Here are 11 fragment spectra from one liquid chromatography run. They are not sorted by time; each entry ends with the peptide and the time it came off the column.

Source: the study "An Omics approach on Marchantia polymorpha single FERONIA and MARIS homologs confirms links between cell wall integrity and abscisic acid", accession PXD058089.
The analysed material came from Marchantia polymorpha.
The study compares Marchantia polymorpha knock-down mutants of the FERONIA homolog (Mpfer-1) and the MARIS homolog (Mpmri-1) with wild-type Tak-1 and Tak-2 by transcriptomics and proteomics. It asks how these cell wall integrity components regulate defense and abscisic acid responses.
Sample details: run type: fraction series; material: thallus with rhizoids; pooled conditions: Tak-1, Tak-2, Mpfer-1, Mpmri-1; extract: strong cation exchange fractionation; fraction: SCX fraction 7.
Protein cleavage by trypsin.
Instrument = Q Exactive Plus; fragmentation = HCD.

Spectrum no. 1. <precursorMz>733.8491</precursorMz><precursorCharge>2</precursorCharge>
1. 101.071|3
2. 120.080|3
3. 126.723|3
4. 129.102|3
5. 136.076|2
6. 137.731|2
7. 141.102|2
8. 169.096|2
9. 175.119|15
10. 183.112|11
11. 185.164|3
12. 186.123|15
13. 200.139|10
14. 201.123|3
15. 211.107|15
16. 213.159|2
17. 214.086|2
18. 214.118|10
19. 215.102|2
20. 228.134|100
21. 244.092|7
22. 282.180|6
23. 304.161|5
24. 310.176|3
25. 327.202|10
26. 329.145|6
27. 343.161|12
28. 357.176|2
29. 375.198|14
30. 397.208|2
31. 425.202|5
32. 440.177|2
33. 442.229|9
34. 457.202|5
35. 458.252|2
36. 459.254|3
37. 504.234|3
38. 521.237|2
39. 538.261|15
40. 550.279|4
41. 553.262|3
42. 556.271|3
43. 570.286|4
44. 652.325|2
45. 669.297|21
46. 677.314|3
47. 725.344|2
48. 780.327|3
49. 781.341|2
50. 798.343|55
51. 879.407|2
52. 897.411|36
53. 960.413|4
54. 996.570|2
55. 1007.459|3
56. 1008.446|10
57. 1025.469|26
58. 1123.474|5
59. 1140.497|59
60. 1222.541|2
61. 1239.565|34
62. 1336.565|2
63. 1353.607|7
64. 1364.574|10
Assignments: y1 +R at 175.12, y2 +E at 304.16, y3 +A at 375.20, y4 +Y at 538.26, y5 +M at 669.30, y6 +E at 798.34, y7 +V at 897.41, y8 +Q at 1025.47, y9 +D at 1140.50, y10 +V at 1239.57, y11 +N at 1353.61, y11++ at 677.31, b2 +IN at 228.13, b3 +V at 327.20, b4 +D at 442.23, b5 +Q at 570.29, y4-NH3 at 521.24, y6-H2O at 780.33, y7-H2O at 879.41, y8-H2O at 1007.46, y8-NH3 at 1008.45, y8-H2O++ at 504.23, y9-NH3 at 1123.47, y10-NH3 at 1222.54, b2-NH3 at 211.11, b3-NH3 at 310.18, b4-NH3 at 425.20, b5-NH3 at 553.26, b6-NH3 at 652.33, a2 at 200.14, int NV-CO at 186.12, int NV at 214.12, int VD at 215.10, int DQ at 244.09, int NVD at 329.15, int VDQ at 343.16, int QVE at 357.18, int NVDQ at 457.20, imm(Q) at 101.07, imm(Y) at 136.08
Top hit: INVDQVEMYAER
Estimated confidence: confident
RT (min): 75.1

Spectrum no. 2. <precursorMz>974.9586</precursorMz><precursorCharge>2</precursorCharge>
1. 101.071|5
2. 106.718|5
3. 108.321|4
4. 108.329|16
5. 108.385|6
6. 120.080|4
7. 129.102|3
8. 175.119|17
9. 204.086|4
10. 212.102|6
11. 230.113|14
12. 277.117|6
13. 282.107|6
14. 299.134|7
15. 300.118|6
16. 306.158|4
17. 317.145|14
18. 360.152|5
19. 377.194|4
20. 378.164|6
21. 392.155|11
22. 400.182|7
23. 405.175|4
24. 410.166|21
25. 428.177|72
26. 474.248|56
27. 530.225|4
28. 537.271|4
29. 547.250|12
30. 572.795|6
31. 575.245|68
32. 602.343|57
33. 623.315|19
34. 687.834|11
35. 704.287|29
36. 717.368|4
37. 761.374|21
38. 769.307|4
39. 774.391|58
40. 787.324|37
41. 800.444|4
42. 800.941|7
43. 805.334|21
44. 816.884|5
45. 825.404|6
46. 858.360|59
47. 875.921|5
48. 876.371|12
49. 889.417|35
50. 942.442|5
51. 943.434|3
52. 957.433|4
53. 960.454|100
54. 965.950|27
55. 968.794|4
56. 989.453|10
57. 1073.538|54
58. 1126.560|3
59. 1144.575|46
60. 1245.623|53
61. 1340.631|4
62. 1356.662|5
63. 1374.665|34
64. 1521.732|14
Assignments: y1 +R at 175.12, y2 +M at 306.16, y3 +A at 377.19, y4 +P at 474.25, y5 +K at 602.34, y6 +D at 717.37, y7 +G at 774.39, y8 +D at 889.42, y9 +A at 960.45, y10 +I at 1073.54, y10++ at 537.27, y11 +A at 1144.58, y11++ at 572.80, y12 +T at 1245.62, y12++ at 623.32, y13 +E at 1374.67, y13++ at 687.83, y14 +F at 1521.73, y14++ at 761.37, y15++ +Q at 825.40, y16++ +T at 875.92, b3 +[Gln->pyro-Glu]-QST at 300.12, b4 +Q at 428.18, b5 +F at 575.25, b6 +E at 704.29, b7 +T at 805.33, b8 +A at 876.37, b9 +I at 989.45, y9-H2O at 942.44, y9-NH3 at 943.43, y11-H2O at 1126.56, y13-H2O at 1356.66, y15-NH3++ at 816.88, b3-H2O at 282.11, b4-H2O at 410.17, b7-H2O at 787.32, b8-H2O at 858.36, a4 at 400.18, a5 at 547.25, precursor-H2O++ at 965.95, int TQ-H2O at 212.10, int TQ at 230.11, int FE at 277.12, int STQ-H2O at 299.13, int STQ at 317.15, int FET-H2O at 360.15, int FET at 378.16, int QFE at 405.18, imm(Q) at 101.07, imm(F) at 120.08
Top hit: [Gln->pyro-Glu]-QSTQFETAIADGDKPAMR
Estimated confidence: confident
RT (min): 75.1

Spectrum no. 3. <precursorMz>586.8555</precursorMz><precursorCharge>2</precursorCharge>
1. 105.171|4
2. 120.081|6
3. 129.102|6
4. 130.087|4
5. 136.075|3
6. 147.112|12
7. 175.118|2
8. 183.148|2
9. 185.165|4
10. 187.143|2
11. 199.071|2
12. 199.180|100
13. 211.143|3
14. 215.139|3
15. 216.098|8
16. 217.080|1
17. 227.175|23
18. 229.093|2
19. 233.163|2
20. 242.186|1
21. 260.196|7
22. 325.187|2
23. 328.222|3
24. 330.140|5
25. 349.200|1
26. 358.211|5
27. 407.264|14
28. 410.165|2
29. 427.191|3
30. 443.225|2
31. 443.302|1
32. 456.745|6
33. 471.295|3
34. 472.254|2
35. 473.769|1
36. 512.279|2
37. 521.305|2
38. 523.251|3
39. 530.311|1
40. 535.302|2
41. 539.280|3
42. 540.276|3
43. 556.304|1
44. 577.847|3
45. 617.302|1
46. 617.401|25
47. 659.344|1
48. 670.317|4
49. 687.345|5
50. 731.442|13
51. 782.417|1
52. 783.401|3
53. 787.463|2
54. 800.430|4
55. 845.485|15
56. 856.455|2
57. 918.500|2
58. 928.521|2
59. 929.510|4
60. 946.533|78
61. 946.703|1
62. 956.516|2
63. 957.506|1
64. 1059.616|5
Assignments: y1 +K at 147.11, y2 +L at 260.20, y3 +F at 407.26, y5 +PI at 617.40, y6 +N at 731.44, y7 +N at 845.49, y8 +T at 946.53, y8++ at 473.77, y9 +I at 1059.62, y9++ at 530.31, b2 +LI at 227.18, b3 +T at 328.22, b5 +NN at 556.30, y1-H2O at 129.10, y1-NH3 at 130.09, y2-H2O at 242.19, y8-H2O at 928.52, y8-NH3 at 929.51, y9-H2O++ at 521.31, b5-NH3 at 539.28, a2 at 199.18, precursor-H2O++ at 577.85, int PI-CO at 183.15, int IT-CO at 187.14, int PI at 211.14, int IT at 215.14, int TN at 216.10, int NN at 229.09, int NPI at 325.19, int TNN at 330.14, int PIF at 358.21, int TNNP at 427.19, int ITNN at 443.23, int PIFL at 471.30, int NPIF at 472.25, imm(F) at 120.08
Top hit: LITNNPIFLK
Estimated confidence: confident
RT (min): 76.7

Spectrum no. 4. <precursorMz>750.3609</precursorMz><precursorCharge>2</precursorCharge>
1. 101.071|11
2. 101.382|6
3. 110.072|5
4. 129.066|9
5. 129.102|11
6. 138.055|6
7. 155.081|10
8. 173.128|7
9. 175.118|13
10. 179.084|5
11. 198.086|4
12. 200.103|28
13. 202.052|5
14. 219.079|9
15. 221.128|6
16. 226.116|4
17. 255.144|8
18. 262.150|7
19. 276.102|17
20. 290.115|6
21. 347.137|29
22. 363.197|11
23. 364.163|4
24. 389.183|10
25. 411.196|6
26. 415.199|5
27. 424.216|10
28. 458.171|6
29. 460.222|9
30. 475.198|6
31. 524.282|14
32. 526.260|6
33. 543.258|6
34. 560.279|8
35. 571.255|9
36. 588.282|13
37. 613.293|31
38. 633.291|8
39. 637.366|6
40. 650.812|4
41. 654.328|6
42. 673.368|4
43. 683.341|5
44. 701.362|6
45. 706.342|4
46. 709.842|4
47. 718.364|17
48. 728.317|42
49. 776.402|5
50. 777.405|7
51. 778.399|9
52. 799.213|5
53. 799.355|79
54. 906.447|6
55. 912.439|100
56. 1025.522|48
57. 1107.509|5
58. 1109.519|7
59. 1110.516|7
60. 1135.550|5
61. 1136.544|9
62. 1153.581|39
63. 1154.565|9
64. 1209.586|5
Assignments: y1 +R at 175.12, y2 +S at 262.15, y3 +T at 363.20, y4 +Y at 526.26, y5 +S at 613.29, y6 +D at 728.32, y7 +A at 799.36, y8 +L at 912.44, y9 +L at 1025.52, y10 +Q at 1153.58, y11++ +M[Oxidation] at 650.81, b2 +GA at 129.07, b3 +A at 200.10, b4 +M[Oxidation] at 347.14, b5 +Q at 475.20, b6 +L at 588.28, b7 +L at 701.36, y10-NH3 at 1136.54, b5-CH4SO at 411.20, b5-NH3 at 458.17, b6-CH4SO at 524.28, b6-NH3 at 571.26, b7-CH4SO at 637.37, a2 at 101.07, a7 at 673.37, precursor-CH4SO++ at 718.36, int AM[Oxidation] at 219.08, int M[Oxidation]Q at 276.10, int AAM[Oxidation] at 290.12, int M[Oxidation]QL at 389.18, int AM[Oxidation]QL at 460.22
Top hit: GAAM[Oxidation]QLLADSYTSR
Estimated confidence: confident
RT (min): 62.5

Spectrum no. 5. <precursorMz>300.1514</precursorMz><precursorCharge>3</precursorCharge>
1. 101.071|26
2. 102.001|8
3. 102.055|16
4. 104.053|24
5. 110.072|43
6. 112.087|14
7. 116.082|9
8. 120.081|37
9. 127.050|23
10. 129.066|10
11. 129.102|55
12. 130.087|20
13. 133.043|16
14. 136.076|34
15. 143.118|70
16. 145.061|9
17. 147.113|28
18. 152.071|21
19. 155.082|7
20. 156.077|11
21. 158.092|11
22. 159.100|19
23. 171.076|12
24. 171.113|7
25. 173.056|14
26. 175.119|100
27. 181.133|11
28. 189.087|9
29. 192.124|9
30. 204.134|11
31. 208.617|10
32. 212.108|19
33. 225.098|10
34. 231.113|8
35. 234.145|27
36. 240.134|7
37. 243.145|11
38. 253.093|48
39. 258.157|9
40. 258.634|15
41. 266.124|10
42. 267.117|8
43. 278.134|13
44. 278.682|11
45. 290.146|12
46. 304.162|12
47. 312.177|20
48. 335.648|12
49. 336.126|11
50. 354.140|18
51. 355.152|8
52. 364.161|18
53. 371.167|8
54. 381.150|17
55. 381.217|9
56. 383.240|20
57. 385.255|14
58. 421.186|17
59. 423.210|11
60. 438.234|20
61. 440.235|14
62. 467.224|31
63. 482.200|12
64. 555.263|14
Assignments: y1 +R at 175.12, y2 +E at 304.16, b2 +HQ at 266.12, b4 +SE at 482.20, y1-NH3 at 158.09, b3-NH3 at 336.13, imm(Q) at 101.07, imm(E) at 102.06, imm(H) at 110.07, imm(R-NH3) at 112.09
Top hit: HQSELER
Estimated confidence: probable
RT (min): 5.5

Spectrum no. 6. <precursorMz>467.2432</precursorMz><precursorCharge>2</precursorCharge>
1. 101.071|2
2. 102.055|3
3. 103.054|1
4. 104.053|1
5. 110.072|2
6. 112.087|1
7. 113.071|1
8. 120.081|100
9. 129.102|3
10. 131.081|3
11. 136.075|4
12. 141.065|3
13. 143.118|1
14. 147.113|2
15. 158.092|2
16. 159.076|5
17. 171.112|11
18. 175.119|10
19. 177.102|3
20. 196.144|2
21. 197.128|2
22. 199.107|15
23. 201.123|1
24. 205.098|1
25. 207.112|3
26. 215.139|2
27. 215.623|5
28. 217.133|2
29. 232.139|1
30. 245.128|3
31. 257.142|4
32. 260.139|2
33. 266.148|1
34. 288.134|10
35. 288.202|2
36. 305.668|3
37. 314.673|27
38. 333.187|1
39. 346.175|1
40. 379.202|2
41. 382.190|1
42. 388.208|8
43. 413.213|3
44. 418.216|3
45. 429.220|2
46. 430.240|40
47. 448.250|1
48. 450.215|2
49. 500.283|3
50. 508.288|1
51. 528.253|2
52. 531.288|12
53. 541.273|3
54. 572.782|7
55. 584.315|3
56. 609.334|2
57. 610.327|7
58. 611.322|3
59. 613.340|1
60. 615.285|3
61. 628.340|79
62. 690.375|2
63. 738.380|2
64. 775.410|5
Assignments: y1 +R at 175.12, y3 +SA at 333.19, y4 +P at 430.24, y4++ at 215.62, y5 +T at 531.29, y5++ at 266.15, y6 +P at 628.34, y6++ at 314.67, y7 +F at 775.41, y7++ at 388.21, b2 +AS at 159.08, y1-NH3 at 158.09, y4-NH3 at 413.21, y4-NH3++ at 207.11, y5-H2O++ at 257.14, y6-H2O at 610.33, y6-H2O++ at 305.67, y7-H2O++ at 379.20, b2-H2O at 141.07, b3-H2O at 288.13, a2 at 131.08, int PT-CO at 171.11, int PT at 199.11, int FP-CO at 217.13, int FP at 245.13, int FPT at 346.18, imm(R-NH3) at 112.09, imm(F) at 120.08
Top hit: ASFPTPSAR
Estimated confidence: confident
RT (min): 39.4

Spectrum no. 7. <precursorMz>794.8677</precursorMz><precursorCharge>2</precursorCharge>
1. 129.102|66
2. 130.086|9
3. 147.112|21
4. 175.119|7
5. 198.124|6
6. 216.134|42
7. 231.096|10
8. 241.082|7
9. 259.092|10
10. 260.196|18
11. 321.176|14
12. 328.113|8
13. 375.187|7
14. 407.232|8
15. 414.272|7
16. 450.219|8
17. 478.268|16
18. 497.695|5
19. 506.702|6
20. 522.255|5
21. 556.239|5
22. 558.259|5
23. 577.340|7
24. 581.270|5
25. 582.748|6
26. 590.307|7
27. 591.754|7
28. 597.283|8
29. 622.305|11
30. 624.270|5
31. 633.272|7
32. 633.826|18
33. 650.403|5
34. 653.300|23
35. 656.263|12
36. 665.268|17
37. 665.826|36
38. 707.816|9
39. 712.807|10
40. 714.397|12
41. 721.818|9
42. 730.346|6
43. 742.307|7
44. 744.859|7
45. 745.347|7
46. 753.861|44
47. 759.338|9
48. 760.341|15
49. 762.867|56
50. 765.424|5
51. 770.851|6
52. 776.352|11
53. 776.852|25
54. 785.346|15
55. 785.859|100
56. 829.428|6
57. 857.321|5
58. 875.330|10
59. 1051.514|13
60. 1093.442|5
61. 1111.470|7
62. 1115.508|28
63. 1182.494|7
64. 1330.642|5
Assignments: y1 +K at 147.11, y2 +I at 260.20, y3 +M[Oxidation] at 407.23, y4 +A at 478.27, y5 +V at 577.34, y6 +H at 714.40, y7 +D at 829.43, y10 +GND at 1115.51, y10++ at 558.26, y11++ +K at 622.31, y12 +S at 1330.64, y12++ at 665.83, y13++ +E at 730.35, b2 +EE at 259.09, b8 at 875.33, b9++ +H at 506.70, b10 +V at 1111.47, b10++ at 556.24, b11 +A at 1182.49, b11++ at 591.75, b12++ +M[Oxidation] at 665.27, b13++ +I at 721.82, y1-H2O at 129.10, y1-NH3 at 130.09, y4-CH4SO at 414.27, y7-CH4SO at 765.42, y10-CH4SO at 1051.51, y11-CH4SO++ at 590.31, y12-CH4SO++ at 633.83, b2-H2O at 241.08, b3-H2O at 328.11, b7-H2O at 742.31, b8-H2O at 857.32, b9-H2O++ at 497.70, b10-H2O at 1093.44, b11-H2O++ at 582.75, b12-H2O++ at 656.26, b13-H2O++ at 712.81, a2 at 231.10, precursor-CH4SO++ at 762.87, precursor-H2O++ at 785.86, int SK-H2O at 198.12, int SK at 216.13
Top hit: EESKGNDDHVAM[Oxidation]IK
Estimated confidence: confident
RT (min): 22.7

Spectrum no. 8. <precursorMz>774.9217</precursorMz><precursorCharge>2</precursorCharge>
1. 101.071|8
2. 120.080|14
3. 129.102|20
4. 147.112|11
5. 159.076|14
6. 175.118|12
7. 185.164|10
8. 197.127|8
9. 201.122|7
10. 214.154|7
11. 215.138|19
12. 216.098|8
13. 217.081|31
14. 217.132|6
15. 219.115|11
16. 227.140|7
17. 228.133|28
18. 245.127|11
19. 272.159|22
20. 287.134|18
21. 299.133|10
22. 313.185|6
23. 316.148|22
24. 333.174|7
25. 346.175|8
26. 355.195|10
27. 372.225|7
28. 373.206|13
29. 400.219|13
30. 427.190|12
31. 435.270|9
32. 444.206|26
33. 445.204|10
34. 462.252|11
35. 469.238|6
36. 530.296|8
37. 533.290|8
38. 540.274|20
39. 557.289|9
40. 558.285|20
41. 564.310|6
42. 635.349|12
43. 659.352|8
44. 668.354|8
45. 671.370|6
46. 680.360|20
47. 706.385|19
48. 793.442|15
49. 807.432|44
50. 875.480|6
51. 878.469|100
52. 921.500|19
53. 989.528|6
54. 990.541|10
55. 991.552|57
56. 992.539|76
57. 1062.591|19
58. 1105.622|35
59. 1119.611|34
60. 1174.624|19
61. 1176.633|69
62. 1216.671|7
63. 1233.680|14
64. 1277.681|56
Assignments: y1 +R at 175.12, y3 +FL at 435.27, y4 +E at 564.31, y5 +A at 635.35, y6 +A at 706.39, y7 +T at 807.43, y8 +A at 878.47, y9 +I at 991.55, y10 +A at 1062.59, y11 +G at 1119.61, y12 +G at 1176.63, y13 +T at 1277.68, b2 +SA at 159.08, b3 +I at 272.16, b4 +T at 373.21, b7 +GGA at 558.29, b8 +I at 671.37, b4-H2O at 355.20, b6-H2O at 469.24, b7-H2O at 540.27, int IT-H2O at 197.13, int IT at 215.14, int TGG at 216.10, int TGGA at 287.13, int GAIA at 313.19, imm(F) at 120.08
Top hit: SAITGGAIATAAEFLR
Estimated confidence: confident
RT (min): 88.5

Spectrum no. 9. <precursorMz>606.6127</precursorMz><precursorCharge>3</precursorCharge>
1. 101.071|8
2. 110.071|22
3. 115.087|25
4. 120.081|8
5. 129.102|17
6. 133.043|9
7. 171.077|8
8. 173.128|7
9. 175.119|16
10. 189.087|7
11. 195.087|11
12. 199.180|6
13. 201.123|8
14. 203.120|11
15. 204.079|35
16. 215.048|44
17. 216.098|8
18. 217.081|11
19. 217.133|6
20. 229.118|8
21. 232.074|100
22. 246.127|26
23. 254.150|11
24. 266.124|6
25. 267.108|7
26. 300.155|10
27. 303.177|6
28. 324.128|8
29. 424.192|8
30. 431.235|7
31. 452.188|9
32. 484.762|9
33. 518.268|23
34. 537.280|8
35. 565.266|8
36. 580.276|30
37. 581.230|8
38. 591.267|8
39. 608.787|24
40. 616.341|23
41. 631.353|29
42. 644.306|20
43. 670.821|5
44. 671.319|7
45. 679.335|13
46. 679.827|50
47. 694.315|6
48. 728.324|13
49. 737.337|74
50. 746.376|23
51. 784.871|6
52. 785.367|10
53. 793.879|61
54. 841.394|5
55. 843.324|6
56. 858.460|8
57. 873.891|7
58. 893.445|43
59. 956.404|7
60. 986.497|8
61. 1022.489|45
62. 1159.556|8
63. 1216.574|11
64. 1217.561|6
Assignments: y1 +R at 175.12, y2 +Q at 303.18, y3 +Q at 431.24, y4 +S at 518.27, y5 +I at 631.35, y6 +D at 746.38, y7 +F at 893.45, y8 +E at 1022.49, y9 +H at 1159.56, y9++ at 580.28, y10 +G at 1216.57, y10++ at 608.79, y11++ +A at 644.31, y12++ +A at 679.83, y13++ +D at 737.34, y14++ +I at 793.88, y15++ +C[Carbamidomethyl] at 873.89, b2 +AC[Carbamidomethyl] at 232.07, y12-H2O++ at 670.82, y14-H2O++ at 784.87, y14-NH3++ at 785.37, a2 at 204.08, int IS-CO at 173.13, int GH at 195.09, int IS at 201.12, int SQ at 216.10, int ID at 229.12, int AGH at 266.12, int HE at 267.11, int IDA at 300.16, int GHE at 324.13, imm(Q) at 101.07, imm(H) at 110.07, imm(F) at 120.08, imm(C(cam)) at 133.04, y12-H2O++ 13C at 671.32
Top hit: AC[Carbamidomethyl]IDAAGHEFDISQQR
Estimated confidence: confident
RT (min): 63.2

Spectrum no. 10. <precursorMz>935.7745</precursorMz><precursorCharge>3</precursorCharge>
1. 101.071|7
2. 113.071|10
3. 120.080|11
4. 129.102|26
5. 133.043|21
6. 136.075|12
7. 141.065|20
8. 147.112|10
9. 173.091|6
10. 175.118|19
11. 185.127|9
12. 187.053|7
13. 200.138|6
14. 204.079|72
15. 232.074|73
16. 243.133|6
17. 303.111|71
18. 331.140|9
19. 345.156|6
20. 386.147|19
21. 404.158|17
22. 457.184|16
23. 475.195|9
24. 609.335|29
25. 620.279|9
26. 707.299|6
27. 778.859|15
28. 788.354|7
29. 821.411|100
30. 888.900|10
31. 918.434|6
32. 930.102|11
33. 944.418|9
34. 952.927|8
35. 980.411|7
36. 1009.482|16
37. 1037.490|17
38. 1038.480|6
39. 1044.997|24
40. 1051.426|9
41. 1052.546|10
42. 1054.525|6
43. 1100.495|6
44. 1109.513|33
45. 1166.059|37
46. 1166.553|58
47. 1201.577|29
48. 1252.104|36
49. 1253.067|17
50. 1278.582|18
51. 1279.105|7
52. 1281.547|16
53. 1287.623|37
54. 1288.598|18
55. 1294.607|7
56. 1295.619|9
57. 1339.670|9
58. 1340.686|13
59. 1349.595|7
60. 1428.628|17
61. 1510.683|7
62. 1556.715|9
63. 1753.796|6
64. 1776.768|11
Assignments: y1 +R at 175.12, y5 at 609.34, y7 +PD at 821.41, y9 +TD at 1037.49, y11 +DE at 1281.55, y12 +F at 1428.63, y13 +K at 1556.72, y13++ at 778.86, y15++ +GY at 888.90, y16++ +Q at 952.93, y17++ +L at 1009.48, y18++ +A at 1045.00, y19++ +E at 1109.51, y20++ +L at 1166.06, y21++ +A at 1201.58, y22++ +T at 1252.10, y23++ +A at 1287.62, b2 +C[Carbamidomethyl]A at 232.07, b3 +A at 303.11, b4 +T at 404.16, b5 +A at 475.20, b8 +LEA at 788.35, y8-H2O at 918.43, y16-NH3++ at 944.42, y19-H2O++ at 1100.50, y23-NH3++ at 1279.11, b4-H2O at 386.15, b5-H2O at 457.18, a1 at 133.04, a2 at 204.08, precursor-NH3+++ at 930.10, int AT at 173.09, int AL at 185.13, int LE at 243.13, imm(Q) at 101.07, imm(F) at 120.08, imm(Y) at 136.08, y20++ 13C at 1166.55
Top hit: C[Carbamidomethyl]AATALEALQGYKFDETDPDSYALR
Estimated confidence: confident
RT (min): 85.6

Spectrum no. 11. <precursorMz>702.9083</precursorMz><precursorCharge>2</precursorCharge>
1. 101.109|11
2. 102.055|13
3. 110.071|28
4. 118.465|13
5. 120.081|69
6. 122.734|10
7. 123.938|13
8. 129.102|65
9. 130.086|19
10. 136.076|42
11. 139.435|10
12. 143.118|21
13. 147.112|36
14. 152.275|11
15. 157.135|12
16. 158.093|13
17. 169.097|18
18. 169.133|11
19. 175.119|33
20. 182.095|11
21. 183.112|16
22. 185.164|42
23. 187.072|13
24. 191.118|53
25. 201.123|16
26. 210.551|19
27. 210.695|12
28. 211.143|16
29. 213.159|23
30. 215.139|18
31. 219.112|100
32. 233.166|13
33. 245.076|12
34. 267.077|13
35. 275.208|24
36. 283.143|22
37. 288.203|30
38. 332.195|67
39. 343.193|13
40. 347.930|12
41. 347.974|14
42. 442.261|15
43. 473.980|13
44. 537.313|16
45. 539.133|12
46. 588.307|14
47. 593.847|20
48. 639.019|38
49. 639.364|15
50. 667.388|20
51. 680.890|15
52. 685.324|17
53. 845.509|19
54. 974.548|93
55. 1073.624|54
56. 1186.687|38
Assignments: y1 +K at 147.11, y2 +K at 275.21, y7 at 845.51, y8 +E at 974.55, y9 +V at 1073.62, y9++ at 537.31, y10 +L at 1186.69, y10++ at 593.85, y11++ +F at 667.39, b2 +AF at 219.11, b3 +L at 332.20, y1-H2O at 129.10, y1-NH3 at 130.09, a2 at 191.12, int LV-CO at 185.16, int LV at 213.16, int TI at 215.14, imm(E) at 102.06, imm(F) at 120.08
Top hit: AFLVEEQTIVKK
Estimated confidence: confident
RT (min): 61.5